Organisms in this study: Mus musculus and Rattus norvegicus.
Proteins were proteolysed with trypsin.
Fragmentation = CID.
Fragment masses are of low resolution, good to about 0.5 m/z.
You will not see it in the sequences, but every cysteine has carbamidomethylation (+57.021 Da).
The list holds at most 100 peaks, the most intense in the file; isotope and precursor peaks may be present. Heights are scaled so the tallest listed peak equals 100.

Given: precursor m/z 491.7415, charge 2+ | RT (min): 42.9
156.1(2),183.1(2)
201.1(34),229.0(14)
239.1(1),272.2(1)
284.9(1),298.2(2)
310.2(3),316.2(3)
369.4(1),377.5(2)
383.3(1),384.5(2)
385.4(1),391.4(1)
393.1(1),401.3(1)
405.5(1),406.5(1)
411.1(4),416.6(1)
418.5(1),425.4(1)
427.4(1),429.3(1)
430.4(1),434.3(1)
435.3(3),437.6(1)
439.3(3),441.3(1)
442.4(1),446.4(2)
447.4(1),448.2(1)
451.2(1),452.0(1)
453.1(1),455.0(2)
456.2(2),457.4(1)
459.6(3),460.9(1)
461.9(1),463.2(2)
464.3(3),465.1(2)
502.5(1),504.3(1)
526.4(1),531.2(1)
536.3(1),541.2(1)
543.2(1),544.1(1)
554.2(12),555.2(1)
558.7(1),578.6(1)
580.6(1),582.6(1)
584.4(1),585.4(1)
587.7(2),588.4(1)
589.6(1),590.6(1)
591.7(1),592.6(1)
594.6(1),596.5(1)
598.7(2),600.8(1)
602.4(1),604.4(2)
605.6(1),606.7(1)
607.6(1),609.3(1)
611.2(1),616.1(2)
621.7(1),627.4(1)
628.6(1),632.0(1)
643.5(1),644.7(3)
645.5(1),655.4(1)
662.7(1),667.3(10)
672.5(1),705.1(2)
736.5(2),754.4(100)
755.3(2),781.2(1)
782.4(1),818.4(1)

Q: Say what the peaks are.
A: a2 (201.1), b2 (229.0), y2 (310.2), b3 (316.2), b4-H2O (411.1), y3 (439.3), y4 (554.2), y4 isotope (555.2), y5 (667.3), y6-H2O (736.5), y6 (754.4), y6 isotope (755.3)

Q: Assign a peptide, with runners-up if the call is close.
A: DISLS[+27.9949]EYK
Probability: 90%

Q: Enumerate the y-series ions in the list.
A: y2, y3, y4, y5 and y6.

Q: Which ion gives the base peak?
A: Assignment for m/z 754.4: y6, i.e. the last 6 residues (SLSEYK), charge 1+.